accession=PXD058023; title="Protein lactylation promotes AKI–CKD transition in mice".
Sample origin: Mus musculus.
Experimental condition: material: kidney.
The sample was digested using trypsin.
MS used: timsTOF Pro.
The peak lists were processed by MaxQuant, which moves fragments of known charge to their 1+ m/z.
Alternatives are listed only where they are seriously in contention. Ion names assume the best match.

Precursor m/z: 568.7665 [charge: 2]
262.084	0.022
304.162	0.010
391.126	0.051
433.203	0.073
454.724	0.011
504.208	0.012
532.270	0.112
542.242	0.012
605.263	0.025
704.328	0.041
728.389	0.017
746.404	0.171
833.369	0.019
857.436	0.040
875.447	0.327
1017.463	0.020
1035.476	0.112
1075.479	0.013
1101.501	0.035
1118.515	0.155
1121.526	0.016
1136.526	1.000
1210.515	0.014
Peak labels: 304.162: y2, 433.203: y3, 532.270: y4, 746.404: y5, 875.447: y6, 1035.476: y7, 262.084: b2, 391.126: b3, 605.263: b4, 704.328: b5, 833.369: b6, 728.389: y5-H2O, 857.436: y6-H2O, 1017.463: y7-H2O, 1136.526: parent, 504.208: internal C[Carbamidomethyl]EK[hydroxyisobutyryl]
Ranked matches: {"TC[Carbamidomethyl]EK[hydroxyisobutyryl]VEER": 0.90}
Mods: carbamidomethylation on C2 and hydroxyisobutyrylation on K4; Molecular formula: C45H77N13O19S; Precursor error: +0.4 ppm; Explained intensity: 89%; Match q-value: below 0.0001; Neutral mass: 1135.518 Da; Order not fixed by the main ion series: E7-R8